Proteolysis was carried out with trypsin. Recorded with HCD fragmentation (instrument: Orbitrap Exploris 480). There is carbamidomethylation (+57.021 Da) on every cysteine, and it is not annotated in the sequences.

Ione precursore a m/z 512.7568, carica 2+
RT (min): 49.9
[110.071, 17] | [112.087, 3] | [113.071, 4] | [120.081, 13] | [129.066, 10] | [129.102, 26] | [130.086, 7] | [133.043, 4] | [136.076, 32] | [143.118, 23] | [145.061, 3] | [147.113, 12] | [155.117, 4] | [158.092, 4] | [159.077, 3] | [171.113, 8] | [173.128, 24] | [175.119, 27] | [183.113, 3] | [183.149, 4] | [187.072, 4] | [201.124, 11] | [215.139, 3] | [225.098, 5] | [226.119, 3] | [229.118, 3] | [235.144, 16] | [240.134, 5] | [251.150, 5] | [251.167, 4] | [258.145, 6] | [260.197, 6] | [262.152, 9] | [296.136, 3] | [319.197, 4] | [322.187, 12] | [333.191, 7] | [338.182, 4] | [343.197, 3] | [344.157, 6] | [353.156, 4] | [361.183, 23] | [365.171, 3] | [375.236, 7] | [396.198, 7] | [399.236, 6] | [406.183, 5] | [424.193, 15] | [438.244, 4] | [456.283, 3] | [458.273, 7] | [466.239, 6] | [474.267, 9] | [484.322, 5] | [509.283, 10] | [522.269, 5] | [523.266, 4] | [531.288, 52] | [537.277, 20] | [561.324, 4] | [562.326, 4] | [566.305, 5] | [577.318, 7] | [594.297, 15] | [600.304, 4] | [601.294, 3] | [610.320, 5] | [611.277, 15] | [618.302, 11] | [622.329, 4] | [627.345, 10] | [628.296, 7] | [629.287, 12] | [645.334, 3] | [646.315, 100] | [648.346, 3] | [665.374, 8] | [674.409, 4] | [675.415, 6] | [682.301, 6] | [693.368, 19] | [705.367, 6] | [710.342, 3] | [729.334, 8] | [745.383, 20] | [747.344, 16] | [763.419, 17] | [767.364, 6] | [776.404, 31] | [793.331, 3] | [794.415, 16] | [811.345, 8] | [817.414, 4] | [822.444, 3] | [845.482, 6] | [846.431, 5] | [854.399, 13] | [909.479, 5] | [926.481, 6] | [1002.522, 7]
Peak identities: 175.119 y1+ +R, 322.187 y2+ +F, 611.277 y5+ +SSD, 710.342 y6+ +V, 767.364 y7+ +G, 854.399 y8+ +S, 171.113 b2+ +GL, 258.145 b3+ +S, 158.092 y1-NH3+, 240.134 b3-H2O+, 143.118 a2+, 112.087 immonium R-NH3, 120.081 immonium F
Putative peptide: GLSGVSSDFR (probable, 85%)
Formula: C43H69N13O16
Theoretical neutral mass: 1023.4985 Da
Matched intensity: 14%
Bonds covered: 6 of 9
Organism: Dehalobacter restrictus
Measured neutral mass: 1023.499 Da